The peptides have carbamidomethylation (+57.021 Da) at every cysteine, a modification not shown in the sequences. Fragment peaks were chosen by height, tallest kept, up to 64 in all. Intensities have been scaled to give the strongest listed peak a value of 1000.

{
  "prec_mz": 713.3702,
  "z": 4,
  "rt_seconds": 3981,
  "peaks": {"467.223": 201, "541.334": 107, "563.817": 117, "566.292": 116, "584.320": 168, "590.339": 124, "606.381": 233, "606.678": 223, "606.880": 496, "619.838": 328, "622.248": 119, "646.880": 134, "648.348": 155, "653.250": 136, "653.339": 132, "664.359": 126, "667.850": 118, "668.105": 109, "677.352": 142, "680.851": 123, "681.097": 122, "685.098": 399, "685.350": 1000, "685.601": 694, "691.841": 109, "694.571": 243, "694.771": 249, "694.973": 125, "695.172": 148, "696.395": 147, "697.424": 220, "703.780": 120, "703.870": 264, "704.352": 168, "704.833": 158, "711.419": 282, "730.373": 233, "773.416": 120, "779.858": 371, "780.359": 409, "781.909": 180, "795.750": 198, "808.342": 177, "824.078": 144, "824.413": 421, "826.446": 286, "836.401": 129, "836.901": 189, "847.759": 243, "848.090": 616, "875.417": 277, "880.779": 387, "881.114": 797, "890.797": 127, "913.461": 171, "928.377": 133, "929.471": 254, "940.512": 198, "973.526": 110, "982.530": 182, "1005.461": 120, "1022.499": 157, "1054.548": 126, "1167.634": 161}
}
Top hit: LPVATTRPETILGDTAVAVHPEDERY
Reliability: fairly high, 90%
Mods: none
Molecular formula: C125H200N34O42
Explained intensity: 42%
Bond coverage: 8 of 25
Protein's organism: Chlamydomonas reinhardtii
Order not fixed by the main ion series: T5-I11, G13-H20, P21-D23, E24-Y26
Fragment ions: 467.223 = y3 | 590.339 = b11(2+) | 646.880 = b12(2+) | 685.098 = y25(4+) | 685.350 = y25(4+)+i | 685.601 = y25(4+)+2i | 779.858 = y14(2+) | 780.359 = y14(2+)+i | 808.342 = y6 | 824.078 = y22(3+) | 836.401 = y15(2+) | 836.901 = y15(2+)+i | 847.759 = y23(3+) | 848.090 = y23(3+)+i | 880.779 = y24(3+) | 881.114 = y24(3+)+i | 928.377 = y7-NH3

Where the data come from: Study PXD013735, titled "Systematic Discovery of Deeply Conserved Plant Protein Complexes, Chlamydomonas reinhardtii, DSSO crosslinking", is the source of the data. The sample under study is from Chlamydomonas reinhardtii. The sample: run type: fraction series; strain: UTEX 90; material: whole-cell native extract; treatment: DSSO crosslinking (0.5 mM, 1 hour); extract: size exclusion chromatography fraction of native extract; fraction: SEC fraction 19. Peptides were generated by digestion with chymotrypsin. Mass spectrometer Orbitrap Fusion Lumos, fragmentation CID.